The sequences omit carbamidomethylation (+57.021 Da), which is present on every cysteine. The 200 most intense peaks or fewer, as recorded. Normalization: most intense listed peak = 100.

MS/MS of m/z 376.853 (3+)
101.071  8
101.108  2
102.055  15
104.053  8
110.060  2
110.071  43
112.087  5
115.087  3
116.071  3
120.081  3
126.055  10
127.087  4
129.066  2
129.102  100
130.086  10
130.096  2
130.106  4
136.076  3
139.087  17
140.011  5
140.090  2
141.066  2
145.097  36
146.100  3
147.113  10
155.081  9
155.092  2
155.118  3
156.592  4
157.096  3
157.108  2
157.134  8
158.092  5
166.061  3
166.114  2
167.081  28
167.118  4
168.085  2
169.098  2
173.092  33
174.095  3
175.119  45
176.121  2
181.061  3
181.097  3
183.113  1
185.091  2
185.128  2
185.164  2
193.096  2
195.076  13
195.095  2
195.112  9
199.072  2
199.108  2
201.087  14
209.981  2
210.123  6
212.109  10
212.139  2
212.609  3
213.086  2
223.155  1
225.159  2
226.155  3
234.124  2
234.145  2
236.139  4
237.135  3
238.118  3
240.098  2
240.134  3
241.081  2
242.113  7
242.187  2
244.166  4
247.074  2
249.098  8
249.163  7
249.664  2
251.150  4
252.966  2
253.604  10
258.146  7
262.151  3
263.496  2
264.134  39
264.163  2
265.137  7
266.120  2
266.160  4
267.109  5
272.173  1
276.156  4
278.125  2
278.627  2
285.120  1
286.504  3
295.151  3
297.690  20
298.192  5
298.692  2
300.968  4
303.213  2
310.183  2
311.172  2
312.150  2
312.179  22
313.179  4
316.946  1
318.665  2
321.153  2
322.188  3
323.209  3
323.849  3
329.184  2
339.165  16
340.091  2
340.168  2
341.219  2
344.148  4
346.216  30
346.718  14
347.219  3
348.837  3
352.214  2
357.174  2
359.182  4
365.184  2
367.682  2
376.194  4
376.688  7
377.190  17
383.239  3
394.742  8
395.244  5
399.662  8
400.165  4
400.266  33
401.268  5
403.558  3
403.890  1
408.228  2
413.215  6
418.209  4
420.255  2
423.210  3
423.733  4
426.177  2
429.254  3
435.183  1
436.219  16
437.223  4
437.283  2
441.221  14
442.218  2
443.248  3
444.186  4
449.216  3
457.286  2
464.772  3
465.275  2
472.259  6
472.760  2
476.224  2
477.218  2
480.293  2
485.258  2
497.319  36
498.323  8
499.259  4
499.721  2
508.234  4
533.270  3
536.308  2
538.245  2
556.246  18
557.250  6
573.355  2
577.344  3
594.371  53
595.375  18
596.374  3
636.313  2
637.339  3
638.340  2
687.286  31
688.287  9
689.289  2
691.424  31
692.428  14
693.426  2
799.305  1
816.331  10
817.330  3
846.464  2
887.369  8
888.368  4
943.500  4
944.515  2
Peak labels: 175.119 y1 +R | 312.179 y2 +H | 156.592 y2++ | 441.221 y3 +E | 556.246 y4 +D | 687.286 y5 +M | 344.148 y5++ | 816.331 y6 +E | 887.369 y7 +A | 444.186 y7++ | 508.234 y8++ +K | 242.187 b2 +LK | 157.108 y1-H2O | 158.092 y1-NH3 | 295.151 y2-NH3 | 423.210 y3-H2O | 212.109 y3-H2O++ | 799.305 y6-NH3 | 399.662 y6-H2O++ | 435.183 y7-H2O++ | 499.721 y8-NH3++ | 225.159 b2-NH3 | 311.172 internal KAE-H2O | 329.184 internal KAE | 101.108 imm K | 102.055 imm E | 104.053 imm M | 110.071 imm H | 112.087 imm R-NH3 | 176.121 y1 iso1 | 212.609 y3-H2O++ iso1 | 313.179 y2 iso1 | 400.165 y6-H2O++ iso1 | 557.250 y4 iso1 | 688.287 y5 iso1 | 689.289 y5 iso2 | 817.330 y6 iso1 | 888.368 y7 iso1
Match: LKAEMDEHR - very strong
PTMs: none | Chemical formula: C46H77N15O16S | Neutral mass: 1127.537 Da | Stretches of unproven order: none

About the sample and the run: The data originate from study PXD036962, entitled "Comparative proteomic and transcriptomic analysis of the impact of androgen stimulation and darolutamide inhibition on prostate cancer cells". Material from Homo sapiens was analysed. Experimental condition: strain: VCaP; material: prostate cancer cell line. Protein digestion was performed with trypsin. Measured on Q Exactive Plus (HCD).